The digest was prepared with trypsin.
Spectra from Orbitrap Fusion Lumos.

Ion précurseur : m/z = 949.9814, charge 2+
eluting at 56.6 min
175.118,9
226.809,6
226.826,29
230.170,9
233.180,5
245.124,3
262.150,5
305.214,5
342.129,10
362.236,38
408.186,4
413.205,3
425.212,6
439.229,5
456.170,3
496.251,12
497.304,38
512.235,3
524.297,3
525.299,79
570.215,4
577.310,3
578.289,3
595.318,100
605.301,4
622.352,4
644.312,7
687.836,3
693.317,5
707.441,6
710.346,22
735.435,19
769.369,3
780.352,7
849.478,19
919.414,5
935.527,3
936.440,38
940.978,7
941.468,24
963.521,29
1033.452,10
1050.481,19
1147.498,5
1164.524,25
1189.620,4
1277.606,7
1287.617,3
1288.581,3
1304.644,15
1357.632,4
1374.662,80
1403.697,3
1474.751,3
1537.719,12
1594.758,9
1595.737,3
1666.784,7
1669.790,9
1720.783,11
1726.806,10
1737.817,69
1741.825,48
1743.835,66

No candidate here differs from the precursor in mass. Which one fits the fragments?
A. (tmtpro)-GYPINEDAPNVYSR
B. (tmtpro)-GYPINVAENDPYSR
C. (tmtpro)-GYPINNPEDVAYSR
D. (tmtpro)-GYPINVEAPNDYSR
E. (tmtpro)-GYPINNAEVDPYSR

(tmtpro)-GYPINNPEDVAYSR, candidate C.

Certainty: 99%
Fragment assignments:
ion	m/z
y5	595.318
y12	1374.662
b2	525.299
b1	362.236
y8	936.440
a2	497.304
b6	963.521
y10	1164.524
precursor-NH3²⁺	941.468
y6	710.346
y9	1050.481
b4	735.435
b5	849.478
b9	1304.644
y4	496.251
y13	1537.719
y9-NH3	1033.452
internal-PED	342.129
y1	175.118
precursor-H2O²⁺	940.978
y11	1277.606
a4	707.441
y3	425.212
y2	262.150
intact tag	305.214
y6-NH3	693.317
internal-PINN	439.229
y8-NH3	919.414
y10-NH3	1147.498
y12-NH3	1357.632
b3	622.352
b8	1189.620
y3-NH3	408.186
y13²⁺	769.369
internal-NPED	456.170
y2-NH3	245.124
internal-PEDVA	512.235
y12²⁺	687.836
b9-NH3	1287.617
b10	1403.697
y5-H2O	577.310
a6	935.527
y5-NH3	578.289
b11	1474.751